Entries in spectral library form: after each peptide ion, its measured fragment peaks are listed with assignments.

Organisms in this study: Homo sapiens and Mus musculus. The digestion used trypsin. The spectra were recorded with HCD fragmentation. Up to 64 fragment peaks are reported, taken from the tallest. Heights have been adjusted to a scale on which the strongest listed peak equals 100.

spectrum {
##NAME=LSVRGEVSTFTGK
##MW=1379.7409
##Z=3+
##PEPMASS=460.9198
| peak_mz | norm. int. | label |
| :-: | :-: | :-: |
| 110.071 | 8 |  |
| 120.081 | 47 | imm F |
| 125.107 | 7 |  |
| 129.066 | 6 |  |
| 129.102 | 47 | y(1)-H2O+ |
| 130.086 | 19 | y(1)-NH3+ |
| 136.075 | 76 |  |
| 147.113 | 39 | y(1)+ |
| 157.134 | 6 |  |
| 159.113 | 9 |  |
| 173.129 | 26 | a(2)+ |
| 175.119 | 11 |  |
| 185.165 | 9 |  |
| 186.125 | 11 | y(2)-H2O+ |
| 187.108 | 9 | y(2)-NH3+ |
| 189.087 | 6 | internal ST |
| 199.180 | 21 |  |
| 200.139 | 29 |  |
| 201.124 | 19 | b(2)+ |
| 204.135 | 38 | y(2)+ |
| 214.119 | 9 |  |
| 221.128 | 6 | internal TF-CO |
| 228.135 | 15 |  |
| 231.113 | 13 | internal TF-H2O |
| 235.144 | 23 |  |
| 249.123 | 7 | internal TF |
| 305.181 | 40 | y(3)+ |
| 307.684 | 8 |  |
| 321.683 | 6 | b(6)++ |
| 357.217 | 17 |  |
| 387.677 | 9 |  |
| 388.182 | 20 |  |
| 399.209 | 11 |  |
| 452.248 | 19 | y(4)+ |
| 529.271 | 10 |  |
| 553.298 | 19 | y(5)+ |
| 590.818 | 34 | y(11)++ |
| 598.294 | 6 |  |
| 604.304 | 6 |  |
| 614.360 | 7 | a(6)+ |
| 616.327 | 15 |  |
| 625.329 | 17 | b(6)-NH3+ |
| 628.343 | 10 |  |
| 632.362 | 8 |  |
| 633.360 | 10 |  |
| 634.335 | 100 | y(12)++ |
| 639.327 | 10 |  |
| 640.327 | 26 | y(6)+ |
| 642.356 | 38 | b(6)+ |
| 692.320 | 9 |  |
| 693.334 | 11 |  |
| 715.373 | 7 |  |
| 741.423 | 10 | b(7)+ |
| 746.445 | 6 |  |
| 774.349 | 25 |  |
| 775.351 | 31 |  |
| 806.410 | 9 |  |
| 816.422 | 11 |  |
| 887.442 | 6 |  |
| 888.437 | 9 |  |
| 935.485 | 7 |  |
| 963.488 | 14 |  |
| 1064.535 | 10 | y(10)-NH3+ |
| 1121.555 | 8 |  |
}
Est. probability: 0.99

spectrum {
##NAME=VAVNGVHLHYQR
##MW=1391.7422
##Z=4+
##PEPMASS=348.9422
| peak_mz | norm. int. | label |
| :-: | :-: | :-: |
| 110.071 | 39 | imm H |
| 129.103 | 9 |  |
| 130.087 | 7 |  |
| 136.076 | 5 | imm Y |
| 143.118 | 100 | a(2)+ |
| 144.076 | 3 | internal NG-CO |
| 147.115 | 7 |  |
| 169.096 | 6 |  |
| 171.113 | 27 | b(2)+ |
| 172.072 | 15 | internal NG |
| 175.118 | 17 | y(1)+ |
| 197.128 | 8 |  |
| 223.109 | 4 |  |
| 246.184 | 3 |  |
| 251.149 | 8 | internal HL |
| 271.142 | 10 | internal VNG |
| 294.156 | 13 | internal GVH |
| 300.514 | 4 |  |
| 303.178 | 7 | y(2)+ |
| 344.198 | 12 |  |
| 358.695 | 6 | y(5)++ |
| 363.846 | 6 |  |
| 391.174 | 6 |  |
| 400.739 | 6 |  |
| 401.243 | 6 |  |
| 408.197 | 8 | internal NGVH |
| 427.224 | 39 | y(6)++ |
| 438.282 | 6 |  |
| 441.229 | 5 |  |
| 466.241 | 15 | y(3)+ |
| 477.260 | 6 |  |
| 489.282 | 5 |  |
| 503.242 | 4 |  |
| 505.272 | 18 | y(8)++ |
| 521.280 | 5 |  |
| 545.270 | 11 |  |
| 553.777 | 24 | y(9)-NH3++ |
| 562.291 | 47 | y(9)++ |
| 603.300 | 44 | y(4)+ |
| 611.828 | 6 | y(10)++ |
| 612.316 | 3 |  |
| 716.382 | 34 | y(5)+ |
| 853.441 | 32 | y(6)+ |
}
Est. probability: 0.99

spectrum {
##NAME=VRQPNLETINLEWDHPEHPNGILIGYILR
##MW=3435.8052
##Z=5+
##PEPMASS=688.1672
| peak_mz | norm. int. | label |
| :-: | :-: | :-: |
| 110.071 | 20 | imm H |
| 120.081 | 18 | b(2)-NH3++ |
| 129.102 | 28 |  |
| 130.065 | 12 |  |
| 136.076 | 13 | imm Y |
| 147.113 | 12 |  |
| 159.092 | 53 | imm W |
| 187.144 | 20 | internal TI-CO |
| 200.140 | 9 | internal NL-CO |
| 212.104 | 9 | internal PN |
| 215.139 | 13 | internal TI |
| 228.134 | 12 | internal NL |
| 258.160 | 12 |  |
| 275.207 | 9 |  |
| 275.658 | 10 |  |
| 298.169 | 20 | b(5)++ |
| 354.710 | 11 | b(6)++ |
| 384.235 | 12 | b(3)+ |
| 595.332 | 33 | b(5)+ |
| 614.873 | 17 | y(11)++ |
| 621.373 | 33 | y(5)+ |
| 635.777 | 10 |  |
| 683.304 | 13 |  |
| 692.316 | 27 |  |
| 697.637 | 10 |  |
| 697.883 | 18 |  |
| 698.130 | 9 |  |
| 708.418 | 18 | b(6)+ |
| 722.400 | 12 |  |
| 722.645 | 11 |  |
| 734.466 | 19 | y(6)+ |
| 742.520 | 13 |  |
| 742.840 | 14 |  |
| 747.835 | 25 |  |
| 756.840 | 100 |  |
| 758.376 | 12 |  |
| 769.184 | 9 |  |
| 790.393 | 8 |  |
| 796.083 | 26 | y(20)+++ |
| 796.432 | 42 |  |
| 796.751 | 14 |  |
| 796.951 | 9 |  |
| 804.379 | 9 |  |
| 805.372 | 9 |  |
| 813.382 | 31 |  |
| 820.419 | 9 |  |
| 833.777 | 13 | y(21)+++ |
| 837.451 | 15 | b(7)+ |
| 847.545 | 22 | y(7)+ |
| 864.433 | 8 |  |
| 864.974 | 12 | y(15)++ |
| 867.464 | 15 | y(22)+++ |
| 869.922 | 10 |  |
| 910.475 | 8 | y(23)+++ |
| 920.487 | 10 | b(8)-H2O+ |
| 922.502 | 13 | y(16)++ |
| 929.838 | 20 |  |
| 938.511 | 10 | b(8)+ |
| 942.654 | 12 |  |
| 962.860 | 10 |  |
| 1015.536 | 19 | y(17)++ |
| 1080.057 | 17 | y(18)++ |
| 1193.613 | 14 | y(20)++ |
| 1228.741 | 13 | y(11)+ |
}
Est. probability: 0.99